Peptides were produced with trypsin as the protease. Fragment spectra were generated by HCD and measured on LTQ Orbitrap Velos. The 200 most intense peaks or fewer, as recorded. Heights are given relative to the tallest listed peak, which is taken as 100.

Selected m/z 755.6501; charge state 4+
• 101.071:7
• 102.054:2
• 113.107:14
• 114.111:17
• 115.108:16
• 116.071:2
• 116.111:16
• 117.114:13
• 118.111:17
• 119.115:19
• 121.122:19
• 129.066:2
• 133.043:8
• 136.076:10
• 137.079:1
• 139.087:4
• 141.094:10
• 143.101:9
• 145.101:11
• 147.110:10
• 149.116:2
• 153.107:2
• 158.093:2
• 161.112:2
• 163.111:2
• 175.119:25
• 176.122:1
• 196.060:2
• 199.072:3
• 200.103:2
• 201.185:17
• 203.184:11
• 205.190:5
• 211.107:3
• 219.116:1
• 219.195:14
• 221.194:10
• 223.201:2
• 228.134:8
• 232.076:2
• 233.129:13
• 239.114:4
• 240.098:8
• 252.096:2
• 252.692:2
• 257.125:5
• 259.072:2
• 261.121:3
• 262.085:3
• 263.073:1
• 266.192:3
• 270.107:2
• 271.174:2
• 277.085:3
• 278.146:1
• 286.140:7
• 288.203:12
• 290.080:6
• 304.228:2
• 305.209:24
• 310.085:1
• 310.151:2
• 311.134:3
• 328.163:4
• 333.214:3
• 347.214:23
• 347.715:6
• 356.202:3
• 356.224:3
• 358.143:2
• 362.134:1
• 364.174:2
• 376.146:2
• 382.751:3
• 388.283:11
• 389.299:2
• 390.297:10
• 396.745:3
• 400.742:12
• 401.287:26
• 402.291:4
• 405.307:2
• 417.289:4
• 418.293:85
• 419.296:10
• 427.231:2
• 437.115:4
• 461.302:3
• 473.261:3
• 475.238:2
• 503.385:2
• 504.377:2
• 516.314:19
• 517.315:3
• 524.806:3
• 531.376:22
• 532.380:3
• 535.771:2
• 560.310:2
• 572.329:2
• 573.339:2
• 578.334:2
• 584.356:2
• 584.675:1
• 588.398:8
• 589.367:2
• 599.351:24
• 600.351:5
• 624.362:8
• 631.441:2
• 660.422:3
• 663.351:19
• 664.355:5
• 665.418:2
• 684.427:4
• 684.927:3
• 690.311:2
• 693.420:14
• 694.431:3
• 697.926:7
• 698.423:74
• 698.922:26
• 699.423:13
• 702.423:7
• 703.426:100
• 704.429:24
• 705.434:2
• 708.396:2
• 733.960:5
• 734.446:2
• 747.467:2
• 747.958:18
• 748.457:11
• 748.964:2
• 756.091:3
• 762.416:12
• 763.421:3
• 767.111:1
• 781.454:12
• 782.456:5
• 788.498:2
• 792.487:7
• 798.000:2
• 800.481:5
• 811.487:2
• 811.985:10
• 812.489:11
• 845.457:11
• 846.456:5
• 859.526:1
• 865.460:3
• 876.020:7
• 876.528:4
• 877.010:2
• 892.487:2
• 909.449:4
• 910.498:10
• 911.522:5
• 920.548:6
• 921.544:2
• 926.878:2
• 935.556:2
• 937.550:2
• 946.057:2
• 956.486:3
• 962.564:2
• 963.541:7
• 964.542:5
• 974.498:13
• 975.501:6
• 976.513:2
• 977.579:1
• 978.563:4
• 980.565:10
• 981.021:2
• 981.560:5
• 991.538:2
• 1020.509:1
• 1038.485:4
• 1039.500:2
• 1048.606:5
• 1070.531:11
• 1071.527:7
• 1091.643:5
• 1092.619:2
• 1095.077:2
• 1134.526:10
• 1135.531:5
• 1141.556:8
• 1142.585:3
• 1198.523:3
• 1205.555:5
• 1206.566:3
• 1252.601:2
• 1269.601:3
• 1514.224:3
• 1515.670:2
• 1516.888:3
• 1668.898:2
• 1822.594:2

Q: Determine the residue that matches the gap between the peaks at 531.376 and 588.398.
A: Delta = 57.022; match: glycine (G) (residue mass 57.021).

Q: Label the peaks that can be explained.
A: y1 175.119 | y2 288.203 | y3 401.287 | y4 516.314 | y5 663.351 | y6 762.416 | y7 909.449 | y8 1038.485 | y9 1198.523 | b1 418.293 | b2 531.376 | b3 588.398 | b4 703.426 | b5 800.481 | b6 963.541 | b7++ 698.423 | b8++ 747.958 | b9++ 811.985 | b10++ 876.020 | b11++ 911.522 | b12++ 991.538 | y1-NH3 158.093 | y2-NH3 271.174 | y5-CH4SO 599.351 | y7-CH4SO 845.457 | y8-CH4SO 974.498 | y9-CH4SO 1134.526 | y10-CH4SO 1205.555 | y11-H2O++ 690.311 | a1 390.297 | a2 503.385 | a6 935.556 | internal-QA 200.103 | internal-VQ 228.134 | internal-AC[Carbamidomethyl] 232.076 | internal-PY-CO 233.129 | internal-QQ 257.125 | internal-EM[Oxidation]-H2O 259.072 | internal-PY 261.121 | internal-C[Carbamidomethyl]E-CO 262.085 | internal-M[Oxidation]D 263.073 | internal-GDP 270.107 | internal-EM[Oxidation] 277.085 | internal-IGD 286.140 | internal-C[Carbamidomethyl]E 290.080 | internal-QQA 328.163 | internal-VM[Oxidation]D 362.134 | internal-DPY 376.146 | internal-VQQA 427.231 | internal-C[Carbamidomethyl]EM[Oxidation] 437.115 | internal-K[iTRAQ8plex]V-CO 504.377 | internal-K[iTRAQ8plex]V 532.380 | internal-PYK[iTRAQ8plex] 693.420 | internal-K[iTRAQ8plex]VQQ 788.498 | internal-PYK[iTRAQ8plex]V 792.487 | internal-PYK[iTRAQ8plex]VQ 920.548 | internal-PYK[iTRAQ8plex]VQQ 1048.606 | immonium Q 101.071 | immonium E 102.054 | immonium C(cam) 133.043 | immonium Y 136.076 | whole tag 305.209 | reporter ion 113.107 | reporter ion 114.111 | reporter ion 115.108 | reporter ion 116.111 | reporter ion 117.114 | reporter ion 118.111 | reporter ion 119.115 | reporter ion 121.122 | immonium Y 13C 137.079 | y1 13C 176.122 | y3 13C 402.291 | b1 13C 419.296 | y4 13C 517.315 | y5-CH4SO 13C 600.351 | y5 13C 664.355 | internal-PYK[iTRAQ8plex] 13C 694.431 | b7++ 13C 698.922 | b7++ 13C2 699.423 | b4 13C 704.429 | b4 13C2 705.434 | b8++ 13C 748.457 | b8++ 13C2 748.964 | y6 13C 763.421 | b9++ 13C 812.489 | y7-CH4SO 13C 846.456 | b10++ 13C 876.528 | internal-PYK[iTRAQ8plex]VQ 13C 921.544 | b6 13C 964.542 | y8-CH4SO 13C 975.501 | y8-CH4SO 13C2 976.513 | y8 13C 1039.500 | y9-CH4SO 13C 1135.531 | y10-CH4SO 13C 1206.566

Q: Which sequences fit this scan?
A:
1. [iTRAQ8plex]-IIGDPYK[iTRAQ8plex]VQQAC[Carbamidomethyl]EM[Oxidation]VM[Oxidation]DILR, probability 99%

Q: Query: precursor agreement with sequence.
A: A theoretical m/z of 755.6523 puts the error at -2.9 ppm.